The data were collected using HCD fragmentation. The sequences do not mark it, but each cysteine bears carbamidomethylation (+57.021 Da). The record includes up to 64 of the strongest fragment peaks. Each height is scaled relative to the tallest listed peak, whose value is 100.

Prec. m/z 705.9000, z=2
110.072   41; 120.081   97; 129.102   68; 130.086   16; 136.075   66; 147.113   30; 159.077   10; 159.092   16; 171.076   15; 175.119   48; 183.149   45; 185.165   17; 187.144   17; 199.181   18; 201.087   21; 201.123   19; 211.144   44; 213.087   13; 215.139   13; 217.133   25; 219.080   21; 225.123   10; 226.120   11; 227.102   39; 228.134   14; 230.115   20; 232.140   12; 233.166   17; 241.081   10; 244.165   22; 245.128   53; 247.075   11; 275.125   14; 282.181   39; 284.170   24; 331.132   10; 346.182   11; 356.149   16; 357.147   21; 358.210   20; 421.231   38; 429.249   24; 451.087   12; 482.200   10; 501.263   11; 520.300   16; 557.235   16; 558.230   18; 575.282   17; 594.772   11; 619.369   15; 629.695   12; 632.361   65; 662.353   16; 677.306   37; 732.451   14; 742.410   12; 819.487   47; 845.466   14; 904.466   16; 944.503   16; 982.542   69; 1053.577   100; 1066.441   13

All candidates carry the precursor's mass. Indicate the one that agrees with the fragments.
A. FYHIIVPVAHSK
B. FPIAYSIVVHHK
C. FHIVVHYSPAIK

Answer: B

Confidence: 99%
Peak identities:
110.072 imm. H
120.081 imm. F
129.102 y1-H2O
130.086 y1-NH3
136.075 imm. Y
147.113 y1
183.149 internal-PI-CO
201.123 internal-SI
211.144 internal-PI
217.133 a2
245.128 b2
275.125 internal-HH
282.181 internal-PIA
284.170 y2
358.210 b3
421.231 y3
429.249 b4
520.300 y4
619.369 y5
632.361 y11++
732.451 y6
819.487 y7
982.542 y8
1053.577 y9